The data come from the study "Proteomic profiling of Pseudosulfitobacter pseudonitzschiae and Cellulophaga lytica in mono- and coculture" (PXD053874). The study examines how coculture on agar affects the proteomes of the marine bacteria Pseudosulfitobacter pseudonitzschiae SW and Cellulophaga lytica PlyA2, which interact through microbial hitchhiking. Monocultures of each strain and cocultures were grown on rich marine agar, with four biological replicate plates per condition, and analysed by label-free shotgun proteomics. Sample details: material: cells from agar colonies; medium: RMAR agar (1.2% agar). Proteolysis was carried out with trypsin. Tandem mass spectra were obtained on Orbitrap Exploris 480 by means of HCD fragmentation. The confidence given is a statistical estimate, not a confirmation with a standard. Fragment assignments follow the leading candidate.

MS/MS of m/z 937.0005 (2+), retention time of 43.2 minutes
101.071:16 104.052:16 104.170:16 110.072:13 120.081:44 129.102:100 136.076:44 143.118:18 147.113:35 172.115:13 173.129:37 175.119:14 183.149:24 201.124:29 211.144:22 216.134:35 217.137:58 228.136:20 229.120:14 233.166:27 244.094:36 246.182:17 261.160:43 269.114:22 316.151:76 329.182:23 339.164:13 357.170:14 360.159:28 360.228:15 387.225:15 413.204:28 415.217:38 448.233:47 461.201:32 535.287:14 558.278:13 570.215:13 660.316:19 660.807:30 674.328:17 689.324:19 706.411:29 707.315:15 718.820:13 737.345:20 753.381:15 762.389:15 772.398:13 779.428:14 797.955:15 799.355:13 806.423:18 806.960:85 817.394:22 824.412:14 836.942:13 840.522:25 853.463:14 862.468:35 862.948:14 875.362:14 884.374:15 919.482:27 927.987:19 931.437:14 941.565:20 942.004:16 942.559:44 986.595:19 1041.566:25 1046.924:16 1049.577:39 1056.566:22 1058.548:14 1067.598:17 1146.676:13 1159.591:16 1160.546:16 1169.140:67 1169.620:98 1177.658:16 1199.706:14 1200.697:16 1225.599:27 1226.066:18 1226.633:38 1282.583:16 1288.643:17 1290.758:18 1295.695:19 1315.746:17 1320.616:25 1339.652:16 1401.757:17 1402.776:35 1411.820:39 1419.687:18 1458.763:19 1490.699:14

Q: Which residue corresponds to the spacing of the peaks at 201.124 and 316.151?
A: Gap of 115.027 observed, consistent with residue mass 115.027 for aspartate (D).

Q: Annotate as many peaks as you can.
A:
m/z 101.071: Q immonium
m/z 104.052: M immonium
m/z 136.076: Y immonium
m/z 173.129: a2
m/z 201.124: b2
m/z 316.151: b3
m/z 387.225: a4
m/z 415.217: b4
m/z 535.287: y5
m/z 689.324: b6-18
m/z 707.315: b6
m/z 779.428: y13^2+
m/z 836.942: y14^2+
m/z 853.463: b15-18^2+
m/z 862.468: b15^2+
m/z 927.987: precursor-18^2+
m/z 1049.577: y9-18
m/z 1067.598: y9
m/z 1225.599: b10
m/z 1295.695: y11
m/z 1458.763: y12

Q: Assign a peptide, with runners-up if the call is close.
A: SIDVYEVQKYLASKVM (0.90)